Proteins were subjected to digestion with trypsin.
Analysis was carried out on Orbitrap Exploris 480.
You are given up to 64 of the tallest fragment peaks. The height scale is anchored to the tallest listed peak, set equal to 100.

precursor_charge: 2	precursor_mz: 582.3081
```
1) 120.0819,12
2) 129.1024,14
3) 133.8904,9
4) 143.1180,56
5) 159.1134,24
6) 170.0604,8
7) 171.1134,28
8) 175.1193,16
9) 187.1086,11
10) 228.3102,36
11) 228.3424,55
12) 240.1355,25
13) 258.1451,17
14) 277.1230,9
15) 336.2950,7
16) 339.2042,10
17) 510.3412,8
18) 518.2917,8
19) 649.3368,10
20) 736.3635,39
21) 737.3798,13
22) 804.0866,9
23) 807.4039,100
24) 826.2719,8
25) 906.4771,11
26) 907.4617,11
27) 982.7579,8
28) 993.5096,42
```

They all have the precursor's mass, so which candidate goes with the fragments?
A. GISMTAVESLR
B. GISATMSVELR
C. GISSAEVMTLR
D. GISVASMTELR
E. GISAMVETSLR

Answer: D
Counting the matched b and y ions gives 5 for A, 5 for B, 5 for C, 9 for D and 5 for E.

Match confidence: very high
Interpreted peaks: 143.1180 -> a2, 159.1134 -> int SV-28, 171.1134 -> b2, 175.1193 -> y1, 187.1086 -> int SV, 240.1355 -> b3-18, 258.1451 -> b3, 339.2042 -> b4-18, 518.2917 -> y4, 649.3368 -> y5, 736.3635 -> y6, 807.4039 -> y7, 906.4771 -> y8, 993.5096 -> y9